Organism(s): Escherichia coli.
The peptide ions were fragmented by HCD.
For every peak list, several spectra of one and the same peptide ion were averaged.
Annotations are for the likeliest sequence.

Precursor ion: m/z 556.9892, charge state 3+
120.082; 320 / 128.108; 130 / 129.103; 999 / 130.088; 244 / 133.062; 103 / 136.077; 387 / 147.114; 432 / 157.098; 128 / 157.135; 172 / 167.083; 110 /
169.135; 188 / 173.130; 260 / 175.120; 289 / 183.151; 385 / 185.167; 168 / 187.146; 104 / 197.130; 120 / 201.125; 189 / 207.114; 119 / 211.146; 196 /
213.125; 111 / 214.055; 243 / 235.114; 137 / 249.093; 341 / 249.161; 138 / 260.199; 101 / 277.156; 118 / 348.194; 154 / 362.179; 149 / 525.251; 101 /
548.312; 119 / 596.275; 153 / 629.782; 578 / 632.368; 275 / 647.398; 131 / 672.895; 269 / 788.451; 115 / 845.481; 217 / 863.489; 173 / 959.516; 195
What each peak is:
y1: 147.114
y2: 260.199
y8: 863.489
y13^2: 672.895
b2: 211.146
y1-18: 129.103
y1-17: 130.088
y8-18: 845.481
a2: 183.151
Putative peptide: LPNPTLAVTDGKTTIK
Confidence in the match: very likely
Protein: Protein YecM (yecM, P52007)
Residues: 157-172
Taxon: Escherichia coli
Order not fixed by the main ion series: L1-P2, P4-V8, T9-T14